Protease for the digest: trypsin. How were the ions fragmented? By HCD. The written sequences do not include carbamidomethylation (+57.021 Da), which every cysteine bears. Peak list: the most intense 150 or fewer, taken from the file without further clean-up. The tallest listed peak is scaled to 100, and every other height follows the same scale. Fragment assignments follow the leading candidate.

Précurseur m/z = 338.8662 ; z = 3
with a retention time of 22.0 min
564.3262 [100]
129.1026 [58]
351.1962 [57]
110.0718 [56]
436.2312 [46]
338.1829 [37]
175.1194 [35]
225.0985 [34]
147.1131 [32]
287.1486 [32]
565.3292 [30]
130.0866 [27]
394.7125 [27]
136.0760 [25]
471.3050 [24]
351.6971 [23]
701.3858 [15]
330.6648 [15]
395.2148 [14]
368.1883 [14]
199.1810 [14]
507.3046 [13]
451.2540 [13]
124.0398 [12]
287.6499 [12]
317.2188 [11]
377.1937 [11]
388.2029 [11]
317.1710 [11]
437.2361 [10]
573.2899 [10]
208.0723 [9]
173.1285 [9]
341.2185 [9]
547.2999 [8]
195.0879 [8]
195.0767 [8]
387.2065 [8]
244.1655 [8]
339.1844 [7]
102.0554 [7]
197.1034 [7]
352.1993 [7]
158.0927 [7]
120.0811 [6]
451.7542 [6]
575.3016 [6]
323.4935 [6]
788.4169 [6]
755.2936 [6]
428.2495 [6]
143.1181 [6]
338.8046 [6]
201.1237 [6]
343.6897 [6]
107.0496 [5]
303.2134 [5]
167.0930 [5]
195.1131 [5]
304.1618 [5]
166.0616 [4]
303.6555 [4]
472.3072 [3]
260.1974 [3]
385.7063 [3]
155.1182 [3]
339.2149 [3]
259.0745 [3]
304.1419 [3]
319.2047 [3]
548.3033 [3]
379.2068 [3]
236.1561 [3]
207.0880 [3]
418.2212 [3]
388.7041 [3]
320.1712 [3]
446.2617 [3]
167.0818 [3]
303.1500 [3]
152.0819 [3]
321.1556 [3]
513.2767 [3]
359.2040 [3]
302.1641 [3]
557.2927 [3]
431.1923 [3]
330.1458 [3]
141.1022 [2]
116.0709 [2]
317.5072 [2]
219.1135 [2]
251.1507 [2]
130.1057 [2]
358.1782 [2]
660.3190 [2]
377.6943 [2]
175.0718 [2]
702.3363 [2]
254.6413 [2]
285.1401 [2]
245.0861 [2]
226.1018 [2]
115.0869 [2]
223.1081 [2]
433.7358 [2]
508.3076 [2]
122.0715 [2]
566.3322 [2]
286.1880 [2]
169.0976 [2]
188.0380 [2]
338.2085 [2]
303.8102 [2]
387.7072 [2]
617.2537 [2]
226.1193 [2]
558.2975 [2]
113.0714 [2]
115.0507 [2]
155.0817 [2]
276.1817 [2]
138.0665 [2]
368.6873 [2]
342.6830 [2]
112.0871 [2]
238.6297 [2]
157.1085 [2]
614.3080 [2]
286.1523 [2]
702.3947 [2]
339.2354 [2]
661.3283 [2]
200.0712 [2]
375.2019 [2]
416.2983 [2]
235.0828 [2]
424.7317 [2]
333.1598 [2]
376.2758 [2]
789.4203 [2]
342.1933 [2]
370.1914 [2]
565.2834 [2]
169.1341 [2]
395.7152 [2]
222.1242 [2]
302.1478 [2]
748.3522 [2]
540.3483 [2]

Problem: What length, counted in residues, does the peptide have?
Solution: The peptide has 9 residues.

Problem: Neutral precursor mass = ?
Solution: Evaluating 3 × (m/z − 1.00728) gives 1013.577 Da.

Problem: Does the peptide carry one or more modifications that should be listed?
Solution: Nope.

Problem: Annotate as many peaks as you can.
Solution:
ion	m/z
y5	564.33
y1-H2O	129.10
y6++	351.20
H immonium	110.07
LSH internal	338.18
y1	147.11
y5 M+1	565.33
y1-NH3	130.09
y7++	394.71
y6++ M+1	351.70
y6	701.39
y7++ M+1	395.21
a2	199.18
y4	507.30
y8++	451.25
b6-H2O	547.30
LSH internal M+1	339.18
y6++ M+2	352.20
F immonium	120.08
y8++ M+1	451.75
y7	788.42
y2	303.21
y7-H2O++	385.71
b6-H2O M+1	548.30
GGFR internal	418.22
LSH-H2O internal	320.17
y1-H2O M+1	130.11
y4 M+1	508.31
y5 M+2	566.33
y2-NH3	286.19
y6-NH3++	342.68
R-NH3 immonium	112.09
y6 M+1	702.39
y7 M+1	789.42
y7++ M+2	395.72

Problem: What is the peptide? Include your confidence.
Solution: ILSHGGFRK
How sure: very high

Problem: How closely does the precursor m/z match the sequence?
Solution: Using the theoretical m/z of 338.8663, one obtains an error of -0.3 ppm.